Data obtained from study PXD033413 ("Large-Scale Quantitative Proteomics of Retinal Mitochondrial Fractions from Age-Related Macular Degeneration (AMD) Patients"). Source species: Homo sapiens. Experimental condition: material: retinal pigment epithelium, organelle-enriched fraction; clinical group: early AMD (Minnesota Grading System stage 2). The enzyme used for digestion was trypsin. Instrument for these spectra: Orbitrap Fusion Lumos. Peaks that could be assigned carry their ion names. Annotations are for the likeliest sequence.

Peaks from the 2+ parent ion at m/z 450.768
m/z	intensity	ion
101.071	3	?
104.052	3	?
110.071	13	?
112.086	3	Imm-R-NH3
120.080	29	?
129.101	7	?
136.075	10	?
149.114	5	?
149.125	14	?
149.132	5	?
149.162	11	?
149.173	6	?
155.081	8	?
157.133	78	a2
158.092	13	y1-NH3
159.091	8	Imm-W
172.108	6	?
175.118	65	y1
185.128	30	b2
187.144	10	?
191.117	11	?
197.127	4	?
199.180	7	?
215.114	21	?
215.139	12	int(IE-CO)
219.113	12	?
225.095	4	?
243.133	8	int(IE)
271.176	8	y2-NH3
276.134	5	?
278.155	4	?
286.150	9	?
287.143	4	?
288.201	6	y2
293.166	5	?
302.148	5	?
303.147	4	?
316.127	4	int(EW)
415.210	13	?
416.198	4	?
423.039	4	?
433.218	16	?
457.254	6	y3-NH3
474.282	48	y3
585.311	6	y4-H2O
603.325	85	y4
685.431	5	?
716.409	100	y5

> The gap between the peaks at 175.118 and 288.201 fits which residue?
Observed 113.083, residue mass 113.084, matched to leucine or isoleucine (L/I).

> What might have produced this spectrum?
- ALIEWIR	99%

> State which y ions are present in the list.
y1, y2, y3, y4 and y5.